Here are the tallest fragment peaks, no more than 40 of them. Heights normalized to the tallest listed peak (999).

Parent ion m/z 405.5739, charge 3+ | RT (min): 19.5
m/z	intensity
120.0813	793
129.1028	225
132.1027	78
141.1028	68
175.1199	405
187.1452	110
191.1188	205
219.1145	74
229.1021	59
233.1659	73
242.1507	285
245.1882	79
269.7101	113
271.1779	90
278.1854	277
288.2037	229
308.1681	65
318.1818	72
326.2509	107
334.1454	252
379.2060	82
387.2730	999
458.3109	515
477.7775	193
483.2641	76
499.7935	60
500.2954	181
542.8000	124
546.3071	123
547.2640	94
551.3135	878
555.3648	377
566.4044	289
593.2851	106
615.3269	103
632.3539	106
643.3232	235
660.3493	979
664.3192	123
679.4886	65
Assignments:
- 175.1199: y1 +R
- 288.2037: y2 +L
- 387.2730: y3 +V
- 458.3109: y4 +A
- 555.3648: y5 +P
- 278.1854: y5²⁺
- 477.7775: y8²⁺ +REN
- 551.3135: y9²⁺ +F
- 546.3071: b4
- 660.3493: b5 +N
- 379.2060: b6²⁺ +P
- 271.1779: y2-NH3
- 542.8000: y9-NH3²⁺
- 643.3232: b5-NH3
- 233.1659: a2
- 632.3539: a5
- 547.2640: int(FREN)
- 120.0813: Imm-F
Match: LFRENPAVLR 0.99
Modifications: none
Molecular formula: C55H91N17O14
Calculated mass: 1213.6931 Da
Cleavages seen: 8 of 9
Measured neutral mass: 1213.700 Da
Order taken from the database: R3-E4

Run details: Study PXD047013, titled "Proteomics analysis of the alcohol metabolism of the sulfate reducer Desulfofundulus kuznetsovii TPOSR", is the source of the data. This one is from Desulfofundulus sp. TPOSR. Recorded for this sample: strain: TPOSR (DSM 110707); genome: GCF_011393055.1; material: cells; treatment: lactate (20 mM) as electron donor; time: mid-exponential phase. The digest was prepared with trypsin. How were the spectra acquired? On Orbitrap Exploris 480, using HCD.